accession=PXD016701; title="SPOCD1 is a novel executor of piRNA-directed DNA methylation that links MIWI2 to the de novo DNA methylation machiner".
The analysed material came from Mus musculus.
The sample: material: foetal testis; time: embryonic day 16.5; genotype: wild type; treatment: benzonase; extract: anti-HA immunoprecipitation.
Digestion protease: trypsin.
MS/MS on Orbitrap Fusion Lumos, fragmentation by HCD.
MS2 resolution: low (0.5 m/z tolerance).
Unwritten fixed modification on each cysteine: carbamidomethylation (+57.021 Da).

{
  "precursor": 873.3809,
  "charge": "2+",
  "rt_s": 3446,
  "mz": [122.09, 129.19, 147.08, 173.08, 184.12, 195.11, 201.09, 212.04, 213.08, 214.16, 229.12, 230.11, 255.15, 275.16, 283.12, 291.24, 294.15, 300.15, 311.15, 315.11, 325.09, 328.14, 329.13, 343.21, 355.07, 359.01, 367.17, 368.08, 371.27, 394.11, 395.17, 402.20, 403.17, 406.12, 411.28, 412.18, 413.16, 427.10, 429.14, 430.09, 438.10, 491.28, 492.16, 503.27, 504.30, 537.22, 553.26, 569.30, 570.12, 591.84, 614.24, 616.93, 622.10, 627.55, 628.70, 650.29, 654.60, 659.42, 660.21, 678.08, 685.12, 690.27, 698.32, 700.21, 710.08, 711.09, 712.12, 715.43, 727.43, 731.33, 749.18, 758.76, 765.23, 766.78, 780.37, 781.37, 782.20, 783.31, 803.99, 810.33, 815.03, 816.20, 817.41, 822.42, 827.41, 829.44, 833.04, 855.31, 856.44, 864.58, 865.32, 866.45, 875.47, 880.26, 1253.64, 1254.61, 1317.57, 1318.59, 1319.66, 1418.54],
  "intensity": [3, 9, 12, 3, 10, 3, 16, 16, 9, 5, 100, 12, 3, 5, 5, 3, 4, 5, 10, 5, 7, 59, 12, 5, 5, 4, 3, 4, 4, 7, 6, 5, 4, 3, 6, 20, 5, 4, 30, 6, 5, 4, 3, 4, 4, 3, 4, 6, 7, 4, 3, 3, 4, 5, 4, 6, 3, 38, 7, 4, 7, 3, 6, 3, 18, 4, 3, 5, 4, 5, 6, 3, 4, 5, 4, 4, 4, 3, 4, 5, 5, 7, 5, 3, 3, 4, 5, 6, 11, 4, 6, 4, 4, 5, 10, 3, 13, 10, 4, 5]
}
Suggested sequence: NNVTPDM[+15.9949]MEEMYKK
P(correct): 0.50
Close rivals: NNVTPDMM[+15.9949]EEMYKK (0.50)
Species: Mus musculus | Neutral mass: 1744.747 Da
Peak labels for the leading candidate: y1 (147.08) | y2 (275.16) | y4 (569.30) | y5 (698.32) | y6 (827.41) | y8(2+) (553.26) | y10 (1317.57) | y10(2+) (659.42) | y11 (1418.54) | y11(2+) (710.08) | b2 (229.12) | b3 (328.14) | b4 (429.14) | y1-H2O (129.19) | y6-NH3 (810.33) | b2-NH3 (212.04) | b3-NH3 (311.15) | b4-H2O (411.28) | b4-NH3 (412.18) | a2 (201.09) | a3 (300.15) | b4-NH3 13C (413.16) | b4 13C (430.09) | y10 13C (1318.59)